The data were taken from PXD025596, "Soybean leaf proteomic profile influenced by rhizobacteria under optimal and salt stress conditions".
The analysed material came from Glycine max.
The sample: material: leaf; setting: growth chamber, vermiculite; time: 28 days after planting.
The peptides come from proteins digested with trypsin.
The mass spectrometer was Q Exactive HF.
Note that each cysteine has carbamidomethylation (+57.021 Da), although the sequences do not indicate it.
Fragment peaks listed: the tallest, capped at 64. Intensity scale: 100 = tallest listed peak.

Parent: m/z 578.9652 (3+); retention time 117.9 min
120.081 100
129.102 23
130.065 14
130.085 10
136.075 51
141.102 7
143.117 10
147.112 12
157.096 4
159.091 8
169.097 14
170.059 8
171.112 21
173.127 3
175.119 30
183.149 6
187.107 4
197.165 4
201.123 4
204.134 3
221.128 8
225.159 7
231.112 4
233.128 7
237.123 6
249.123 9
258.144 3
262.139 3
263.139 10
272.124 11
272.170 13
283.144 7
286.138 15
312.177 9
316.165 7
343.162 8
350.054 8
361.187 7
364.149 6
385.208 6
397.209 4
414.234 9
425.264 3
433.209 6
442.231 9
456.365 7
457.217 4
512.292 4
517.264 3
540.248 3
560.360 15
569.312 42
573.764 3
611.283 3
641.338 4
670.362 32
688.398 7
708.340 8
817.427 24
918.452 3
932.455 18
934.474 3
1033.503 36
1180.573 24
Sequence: IGVDGLFTDFTGSLHR (confidence 99%)
Modified residues: none; Molecular formula: C78H119N21O24; Calculated mass: 1733.8737 Da; Mass error: +0.0 ppm; Bond coverage: 13 of 15; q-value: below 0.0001; Observed mass: 1733.874 Da; Order taken from the database: I1-G2, V3-D4
Peak labels: 120.081 -> Imm-F, 129.102 -> int(GV-CO), 143.117 -> a2, 157.096 -> int(GV), 171.112 -> b2, 173.127 -> int(SL-CO), 175.119 -> y1, 201.123 -> int(SL), 221.128 -> int(FT-CO), 231.112 -> int(FT-H2O), 249.123 -> int(FT), 258.144 -> int(GSL), 272.124 -> int(GVD), 286.138 -> int(DGL), 312.177 -> y2, 364.149 -> int(FTD), 385.208 -> b4, 414.234 -> a5, 425.264 -> y3, 433.209 -> int(DGLF), 442.231 -> b5, 512.292 -> y4, 569.312 -> y5, 670.362 -> y6, 817.427 -> y7, 918.452 -> b9, 932.455 -> y8, 1033.503 -> y9, 1180.573 -> y10